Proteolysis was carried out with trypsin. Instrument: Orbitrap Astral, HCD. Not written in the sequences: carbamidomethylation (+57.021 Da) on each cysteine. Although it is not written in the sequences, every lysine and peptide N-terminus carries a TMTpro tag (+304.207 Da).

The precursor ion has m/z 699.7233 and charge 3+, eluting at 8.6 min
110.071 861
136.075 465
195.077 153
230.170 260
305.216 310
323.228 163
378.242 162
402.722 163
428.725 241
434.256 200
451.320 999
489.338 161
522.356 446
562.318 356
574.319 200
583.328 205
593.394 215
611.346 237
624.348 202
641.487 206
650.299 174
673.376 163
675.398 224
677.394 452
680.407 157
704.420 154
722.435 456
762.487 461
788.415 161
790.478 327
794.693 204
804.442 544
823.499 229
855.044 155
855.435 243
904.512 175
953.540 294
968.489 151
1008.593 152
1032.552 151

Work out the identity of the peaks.
y1 +K (451.320), y2 +A (522.356), y3 +A (593.394), y4 +E (722.435), b1 +E (434.256), b2 +Q (562.318), b3 +I (675.398), b4 +E (804.442), b6 +VE (1032.552), y4-H2O (704.420), cleaved tag (305.216)

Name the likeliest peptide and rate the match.
EQIEVEETIEAAK
Posterior probability: 0.99

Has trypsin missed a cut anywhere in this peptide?
None.

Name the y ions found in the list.
y1, y2, y3 and y4.

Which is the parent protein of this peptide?
Neurofilament light polypeptide (NEFL, P07196), residues 450 to 462.